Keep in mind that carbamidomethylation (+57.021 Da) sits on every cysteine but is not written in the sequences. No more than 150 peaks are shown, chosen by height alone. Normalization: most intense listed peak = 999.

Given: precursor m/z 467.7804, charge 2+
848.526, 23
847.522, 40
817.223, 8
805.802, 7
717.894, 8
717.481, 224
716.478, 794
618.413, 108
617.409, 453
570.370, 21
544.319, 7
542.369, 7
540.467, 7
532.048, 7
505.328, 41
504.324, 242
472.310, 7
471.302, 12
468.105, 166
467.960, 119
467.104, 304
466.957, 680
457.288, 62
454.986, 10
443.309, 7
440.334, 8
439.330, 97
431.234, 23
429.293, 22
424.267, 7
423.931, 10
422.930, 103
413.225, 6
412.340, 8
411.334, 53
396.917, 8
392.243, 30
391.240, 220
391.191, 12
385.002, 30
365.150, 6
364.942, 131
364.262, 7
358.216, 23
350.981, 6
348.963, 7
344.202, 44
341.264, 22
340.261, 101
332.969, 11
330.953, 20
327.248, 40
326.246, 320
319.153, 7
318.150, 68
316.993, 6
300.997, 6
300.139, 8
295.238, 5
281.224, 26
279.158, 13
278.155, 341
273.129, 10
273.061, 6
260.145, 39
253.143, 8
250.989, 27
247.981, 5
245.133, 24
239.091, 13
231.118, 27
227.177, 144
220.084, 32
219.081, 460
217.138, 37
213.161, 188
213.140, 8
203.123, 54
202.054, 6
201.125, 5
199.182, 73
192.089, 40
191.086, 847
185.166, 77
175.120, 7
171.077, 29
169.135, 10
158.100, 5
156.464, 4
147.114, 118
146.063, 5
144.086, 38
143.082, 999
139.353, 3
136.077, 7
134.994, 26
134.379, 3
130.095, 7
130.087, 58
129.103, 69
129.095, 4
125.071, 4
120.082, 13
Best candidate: SMVLLIMK
Confidence: 99%
Elemental formula: C42H79N9O10S2; Organism: Homo sapiens; Order taken from the database: none
Marked peaks: y1-H2O 129.10; y1-NH3 130.09; y1 147.11; internal VL-CO 185.17; a2 191.09; a2 13C 192.09; internal LL-CO 199.18; internal MV-CO 203.12; internal VL 213.16; internal IM-CO 217.14; b2 219.08; b2 13C 220.08; internal LL 227.18; internal MV 231.12; internal IM 245.13; y2-H2O 260.15; y2 278.16; y2 13C 279.16; b3-H2O 300.14; b3 318.15; b3 13C 319.15; internal VLL 326.25; internal VLL 13C 327.25; internal LLI 340.26; internal LLI 13C 341.26; internal MVL 344.20; internal LIM 358.22; y3 391.24; y3 13C 392.24; b4-H2O 413.23; y7++ 424.27; b4 431.23; internal VLLI 439.33; internal VLLI 13C 440.33; internal MVLL 457.29; internal LLIM 471.30; internal LLIM 13C 472.31; y4 504.32; y4 13C 505.33; b5 544.32; y5 617.41; y5 13C 618.41; y6 716.48; y6 13C 717.48; y7 847.52; y7 13C 848.53

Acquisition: The sample was prepared from Homo sapiens. The spectra were recorded with HCD fragmentation.